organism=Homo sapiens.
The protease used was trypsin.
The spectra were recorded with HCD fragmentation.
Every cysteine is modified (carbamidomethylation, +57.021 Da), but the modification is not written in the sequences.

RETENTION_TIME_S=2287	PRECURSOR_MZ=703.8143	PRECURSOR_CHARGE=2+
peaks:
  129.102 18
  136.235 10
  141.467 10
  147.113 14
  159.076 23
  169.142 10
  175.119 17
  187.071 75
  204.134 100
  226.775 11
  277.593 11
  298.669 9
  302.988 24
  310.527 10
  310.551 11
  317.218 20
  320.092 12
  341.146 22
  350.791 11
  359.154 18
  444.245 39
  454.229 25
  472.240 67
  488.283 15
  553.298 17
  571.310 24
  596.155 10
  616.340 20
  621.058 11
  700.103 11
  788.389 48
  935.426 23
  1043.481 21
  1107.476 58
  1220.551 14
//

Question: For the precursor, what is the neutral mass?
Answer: The neutral mass is 1405.614 Da, from (m/z − 1.00728) × 2.

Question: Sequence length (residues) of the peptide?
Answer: It contains 14 residues.

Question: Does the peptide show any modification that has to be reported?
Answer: Yes, it carries oxidation on M6.

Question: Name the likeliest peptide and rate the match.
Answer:
1) GELGDM[Oxidation]GDQGNIGK (0.99)

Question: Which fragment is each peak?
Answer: 147.113 (y_1); 204.134 (y_2); 317.218 (y_3); 488.283 (y_5); 616.340 (y_6); 788.389 (y_8); 935.426 (y_9); 1107.476 (y_11); 1220.551 (y_12); 187.071 (b_2); 129.102 (y_1-H2O); 1043.481 (y_11-CH4SO); 159.076 (a_2); 320.092 (internal-GDM[Oxidation])

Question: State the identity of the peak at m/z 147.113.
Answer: m/z 147.113: y_1, the last residue (K), charge 1+.

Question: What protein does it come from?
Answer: Collectin-10 (COLEC10, Q9Y6Z7), residues 77 to 90.

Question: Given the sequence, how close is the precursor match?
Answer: m/z (calc) = 703.8145; error = -0.2 ppm.

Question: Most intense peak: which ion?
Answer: m/z 204.134 represents y_2, namely the last 2 residues (GK), charge 1+.